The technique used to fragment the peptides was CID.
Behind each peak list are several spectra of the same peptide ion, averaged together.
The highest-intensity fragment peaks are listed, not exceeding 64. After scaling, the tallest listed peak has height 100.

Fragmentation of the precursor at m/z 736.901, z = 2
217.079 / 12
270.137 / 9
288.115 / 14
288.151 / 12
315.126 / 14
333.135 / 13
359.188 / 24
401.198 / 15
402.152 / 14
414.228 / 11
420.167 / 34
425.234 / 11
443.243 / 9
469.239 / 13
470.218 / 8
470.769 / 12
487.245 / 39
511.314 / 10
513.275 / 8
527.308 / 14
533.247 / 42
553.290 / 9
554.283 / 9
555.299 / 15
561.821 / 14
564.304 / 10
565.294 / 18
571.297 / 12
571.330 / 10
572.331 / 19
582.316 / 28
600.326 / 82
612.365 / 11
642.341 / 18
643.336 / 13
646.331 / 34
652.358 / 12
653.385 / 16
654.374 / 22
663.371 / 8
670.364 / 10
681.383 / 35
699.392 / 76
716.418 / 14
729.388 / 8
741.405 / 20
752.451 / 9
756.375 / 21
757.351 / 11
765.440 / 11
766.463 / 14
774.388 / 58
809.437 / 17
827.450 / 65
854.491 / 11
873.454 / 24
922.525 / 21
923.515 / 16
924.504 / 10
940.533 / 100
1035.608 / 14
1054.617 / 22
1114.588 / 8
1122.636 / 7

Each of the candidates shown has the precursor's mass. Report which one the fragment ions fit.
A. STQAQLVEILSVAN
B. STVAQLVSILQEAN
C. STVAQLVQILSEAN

Candidate C: STVAQLVQILSEAN. b and y ions that find a matching peak: 0 for A, 9 for B and 14 for C.

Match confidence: confident, 99%
Peak identities:
217.079 → int(SE)
288.115 → int(SEA)
288.151 → b3
315.126 → y3-H2O
333.135 → y3
359.188 → b4
401.198 → int(LSEA)
402.152 → y4-H2O
420.167 → y4
443.243 → int(ILSE)
470.218 → b5-NH3
487.245 → b5
533.247 → y5
572.331 → a6
582.316 → b6-H2O
600.326 → b6
646.331 → y6
681.383 → b7-H2O
699.392 → b7
756.375 → y7-H2O
774.388 → y7
809.437 → b8-H2O
827.450 → b8
873.454 → y8
922.525 → b9-H2O
923.515 → b9-NH3
924.504 → b9-NH3 M+1
940.533 → b9
1035.608 → b10-H2O
1114.588 → y10
1122.636 → b11-H2O